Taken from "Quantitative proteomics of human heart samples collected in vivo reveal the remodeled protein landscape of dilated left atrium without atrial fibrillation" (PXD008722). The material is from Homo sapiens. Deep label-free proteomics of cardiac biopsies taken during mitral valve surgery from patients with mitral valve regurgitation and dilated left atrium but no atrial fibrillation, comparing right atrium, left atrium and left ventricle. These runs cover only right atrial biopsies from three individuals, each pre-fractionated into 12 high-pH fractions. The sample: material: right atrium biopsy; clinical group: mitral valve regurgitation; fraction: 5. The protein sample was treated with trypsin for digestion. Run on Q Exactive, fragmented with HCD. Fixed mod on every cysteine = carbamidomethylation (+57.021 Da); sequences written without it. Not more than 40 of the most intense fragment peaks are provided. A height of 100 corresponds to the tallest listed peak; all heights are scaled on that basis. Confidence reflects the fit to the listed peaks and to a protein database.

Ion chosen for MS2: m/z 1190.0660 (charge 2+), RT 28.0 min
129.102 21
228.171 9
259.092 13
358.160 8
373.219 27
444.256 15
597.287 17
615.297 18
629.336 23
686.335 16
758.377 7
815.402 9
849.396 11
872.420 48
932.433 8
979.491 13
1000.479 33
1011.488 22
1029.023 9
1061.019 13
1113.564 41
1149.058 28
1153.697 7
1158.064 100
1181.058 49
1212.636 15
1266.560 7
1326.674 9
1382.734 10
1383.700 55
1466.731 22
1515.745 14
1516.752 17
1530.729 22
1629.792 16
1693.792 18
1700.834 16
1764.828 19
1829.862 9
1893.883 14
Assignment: EEVKEAYM(+15.99)GNVLQGGEGQAPTR - 0.99
Mods: oxidation on M8
Chemical formula: C99H159N29O37S
Mass error: +0.1 ppm
Bond coverage: 17 of 21
Organism: Homo sapiens
Peak identities: 228.171 internal VK | 259.092 b2 | 358.160 b3 | 373.219 y3 | 444.256 y4 | 597.287 b5-H2O | 615.297 b5 | 629.336 y6 | 686.335 b6 | 758.377 y7 | 815.402 y8 | 849.396 b7 | 872.420 y9 | 932.433 b8-CH4SO | 979.491 y19-CH4SO^2+ | 1000.479 y10 | 1011.488 y19^2+ | 1029.023 y20-CH4SO^2+ | 1061.019 y20^2+ | 1113.564 y11 | 1158.064 prec-CH4SO^2+ | 1181.058 prec-H2O^2+ | 1212.636 y12 | 1266.560 b11 | 1326.674 y13 | 1383.700 y14 | 1466.731 y15-CH4SO | 1530.729 y15 | 1629.792 y16-CH4SO | 1693.792 y16 | 1700.834 y17-CH4SO | 1764.828 y17 | 1893.883 y18